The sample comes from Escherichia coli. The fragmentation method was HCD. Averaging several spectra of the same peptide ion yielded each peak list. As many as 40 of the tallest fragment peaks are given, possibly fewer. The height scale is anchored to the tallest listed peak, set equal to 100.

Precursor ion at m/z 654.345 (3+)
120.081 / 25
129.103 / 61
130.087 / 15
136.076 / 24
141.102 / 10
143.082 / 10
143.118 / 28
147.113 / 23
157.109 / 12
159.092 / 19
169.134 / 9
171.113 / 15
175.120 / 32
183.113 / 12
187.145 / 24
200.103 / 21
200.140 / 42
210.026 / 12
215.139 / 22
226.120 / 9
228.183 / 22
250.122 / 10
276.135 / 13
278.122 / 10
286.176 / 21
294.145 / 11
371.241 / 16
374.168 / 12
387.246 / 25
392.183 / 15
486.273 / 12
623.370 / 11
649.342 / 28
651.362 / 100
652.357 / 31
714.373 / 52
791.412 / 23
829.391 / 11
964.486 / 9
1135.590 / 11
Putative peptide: AVEEARAVTDKPSLLMCK
Match confidence: 0.90
Chemical formula: C83H145N23O27S2
Calculated mass: 1960.0122 Da
Intensity explained: 21%
Backbone bonds with an ion: 5 of 17
Protein: Transketolase 1 (tktA, P27302)
Protein's organism: Escherichia coli
Stretches of unproven order: A1-V2, E3-V8, T9-K11, P12-M16
Peak annotations:
147.113  y(1)+
250.122  y(2)+
791.412  y(7)+
1135.590  y(10)+
171.113  b(2)+
129.103  y(1)-H2O+
130.087  y(1)-NH3+
143.118  a(2)+